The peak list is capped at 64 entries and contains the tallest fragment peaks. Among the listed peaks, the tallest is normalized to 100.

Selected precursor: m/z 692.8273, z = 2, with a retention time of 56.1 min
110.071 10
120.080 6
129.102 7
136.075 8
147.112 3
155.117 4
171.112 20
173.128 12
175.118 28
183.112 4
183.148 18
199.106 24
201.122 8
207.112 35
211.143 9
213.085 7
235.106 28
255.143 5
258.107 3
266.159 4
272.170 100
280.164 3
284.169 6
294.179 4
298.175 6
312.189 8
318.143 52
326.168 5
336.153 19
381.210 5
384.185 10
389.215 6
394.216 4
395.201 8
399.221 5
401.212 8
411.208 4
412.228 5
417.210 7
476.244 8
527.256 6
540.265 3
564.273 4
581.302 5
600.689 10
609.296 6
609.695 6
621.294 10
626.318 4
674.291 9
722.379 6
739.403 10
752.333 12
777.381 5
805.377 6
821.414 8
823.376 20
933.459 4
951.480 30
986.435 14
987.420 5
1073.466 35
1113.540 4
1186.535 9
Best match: TPISYAMGYPER 0.95
PTMs: none
Molecular formula: C62H93N15O19S
Monoisotopic mass: 1383.6493 Da
Matched intensity: 37%
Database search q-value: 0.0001
Source protein: 1-deoxy-D-xylulose 5-phosphate reductoisomerase (dxr, A0A0K2GA35)
Location: 266-277
Species: Nitrospira moscoviensis
Order not shown by the fragments: T1-P2, P10-E11
Fragment assignments:
318.143 int GYP
1073.466 y_9
175.118 y_1
199.106 b_2
171.112 a_2
823.376 y_7
986.435 y_8
752.333 y_6
384.185 y_3-NH3
621.294 y_5
401.212 y_3
312.189 b_3
136.075 Y immonium
298.175 int PIS
381.210 b_4-H2O
399.221 b_4
294.179 b_3-H2O
564.273 y_4
280.164 int PIS-H2O
Likely interfering peptide: SFTVPDLVDQHK (2+), giving y_1 147.112, b_2 235.106, y_2 284.169, b_3 336.153, y_3 412.228, y_4 527.256, y_5 626.318, y_6 739.403, y_8 951.480

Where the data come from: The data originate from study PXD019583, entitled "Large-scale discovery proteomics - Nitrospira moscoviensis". Biological source: Nitrospira moscoviensis. The sample: run type: fraction series; strain: M-1; genome: NZ_CP011801.1; material: cells; medium: NOB mineral salts medium with nitrite; setting: membrane bioreactor, steady state; extract: soluble protein fraction, high pH reversed-phase fractionated; fraction: high pH fraction 4. The peptides come from proteins digested with trypsin. The measurements were made on Q Exactive.